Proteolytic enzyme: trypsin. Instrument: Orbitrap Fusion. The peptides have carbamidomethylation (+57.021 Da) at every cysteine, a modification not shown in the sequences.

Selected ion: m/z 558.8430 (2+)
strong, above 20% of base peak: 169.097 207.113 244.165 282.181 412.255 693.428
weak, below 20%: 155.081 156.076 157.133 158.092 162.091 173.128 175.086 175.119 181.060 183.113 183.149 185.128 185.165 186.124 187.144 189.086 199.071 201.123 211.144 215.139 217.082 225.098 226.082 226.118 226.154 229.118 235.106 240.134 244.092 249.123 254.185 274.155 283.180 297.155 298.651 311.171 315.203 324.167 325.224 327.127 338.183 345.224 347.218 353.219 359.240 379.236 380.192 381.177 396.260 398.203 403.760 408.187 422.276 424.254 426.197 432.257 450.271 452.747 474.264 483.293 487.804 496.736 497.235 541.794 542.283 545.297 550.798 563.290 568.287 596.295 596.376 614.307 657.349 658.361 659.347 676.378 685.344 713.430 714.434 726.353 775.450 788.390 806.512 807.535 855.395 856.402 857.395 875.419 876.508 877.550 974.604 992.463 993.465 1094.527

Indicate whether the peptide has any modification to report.
Nope.

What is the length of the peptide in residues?
The peptide is 12 residues long.

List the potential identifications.
AAPALPLAPAPK (firm, 99%)

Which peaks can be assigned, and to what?
* 226.15 = y2-H2O
* 240.13 = b3
* 244.17 = y2
* 282.18 = internal PAL
* 311.17 = b4
* 315.20 = y3
* 347.22 = y7(2+)
* 353.22 = internal APAL
* 379.24 = internal PALP
* 396.26 = a5
* 403.76 = y8(2+)
* 412.26 = y4
* 424.25 = b5
* 450.27 = internal PLAPA
* 483.29 = y5
* 487.80 = y10(2+)
* 596.38 = y6
* 693.43 = y7
* 806.51 = y8
* 877.55 = y9
* 974.60 = y10